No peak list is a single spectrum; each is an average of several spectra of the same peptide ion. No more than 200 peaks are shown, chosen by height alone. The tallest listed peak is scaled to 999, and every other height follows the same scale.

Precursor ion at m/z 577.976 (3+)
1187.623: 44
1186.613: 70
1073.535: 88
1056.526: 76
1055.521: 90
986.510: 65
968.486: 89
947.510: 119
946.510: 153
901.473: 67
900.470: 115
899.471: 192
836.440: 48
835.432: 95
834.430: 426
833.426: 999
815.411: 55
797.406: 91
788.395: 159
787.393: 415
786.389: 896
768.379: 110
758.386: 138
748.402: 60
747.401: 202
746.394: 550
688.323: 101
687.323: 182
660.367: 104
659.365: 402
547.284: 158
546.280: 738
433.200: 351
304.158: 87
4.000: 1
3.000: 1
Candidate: GKLDTN(deam)GVISSLLEER
Confidence in the match: 99%
Mods: deamidation on N6
Molecular formula: C73H126N20O28
Intensity explained: 99%
Annotated peaks:
304.158	y2
433.200	y3
546.280	y4
547.284	y4 13C
659.365	y5
660.367	y5 13C
687.323	b7
688.323	b7 13C
746.394	y6
747.401	y6 13C
748.402	y6 13C2
758.386	a8
768.379	b8-H2O
786.389	b8
787.393	b8 13C
788.395	b8 13C2
815.411	y7-H2O
833.426	y7
834.430	y7 13C
835.432	y7 13C2
836.440	y7 13C3
899.471	b9
900.470	b9 13C
901.473	b9 13C2
946.510	y8
947.510	y8 13C
968.486	b10-H2O
986.510	b10
1055.521	b11-H2O
1056.526	b11-H2O 13C
1073.535	b11
1186.613	b12
1187.623	b12 13C

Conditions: The specimen is from Zea mays. Peptides were fragmented with CID.